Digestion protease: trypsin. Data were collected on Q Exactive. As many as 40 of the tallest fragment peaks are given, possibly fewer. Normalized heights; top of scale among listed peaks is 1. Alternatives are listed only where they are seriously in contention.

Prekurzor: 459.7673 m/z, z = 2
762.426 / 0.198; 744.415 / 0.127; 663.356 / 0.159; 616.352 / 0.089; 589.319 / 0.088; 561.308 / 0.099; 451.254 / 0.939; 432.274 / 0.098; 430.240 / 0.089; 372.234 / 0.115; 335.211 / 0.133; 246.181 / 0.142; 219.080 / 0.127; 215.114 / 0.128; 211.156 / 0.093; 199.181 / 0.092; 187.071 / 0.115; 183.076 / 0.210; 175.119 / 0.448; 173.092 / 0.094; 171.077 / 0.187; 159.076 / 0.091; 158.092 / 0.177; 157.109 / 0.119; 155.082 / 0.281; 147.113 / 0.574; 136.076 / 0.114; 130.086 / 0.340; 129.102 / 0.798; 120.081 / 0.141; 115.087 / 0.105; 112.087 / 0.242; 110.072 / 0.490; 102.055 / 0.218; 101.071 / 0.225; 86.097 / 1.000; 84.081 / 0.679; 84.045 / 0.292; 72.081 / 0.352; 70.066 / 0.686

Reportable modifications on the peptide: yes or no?
No, nothing to report.

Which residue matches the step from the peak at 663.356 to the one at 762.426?
They sit 99.070 apart, and that matches valine (V) (residue mass 99.068).

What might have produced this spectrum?
RVGFVGAGR
Match confidence: secure
Next best: none

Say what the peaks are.
immonium V at 72.081, immonium R-NH3 at 112.087, immonium F at 120.081, y(1)-H2O at 157.109, y(1)-NH3 at 158.092, y(1) at 175.119, y(2)-NH3 at 215.114, prec-NH3++ at 451.254, b(6) at 616.352, y(7) at 663.356, b(8) at 744.415, y(8) at 762.426

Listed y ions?
y1, y7 and y8.

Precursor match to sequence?
The computed m/z is 459.7670; the error is therefore +0.6 ppm.

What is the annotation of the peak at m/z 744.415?
The peak at m/z 744.415 is assigned to b(8), which represents the first 8 residues (RVGFVGAG), charge 1+.

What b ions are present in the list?
b6 and b8.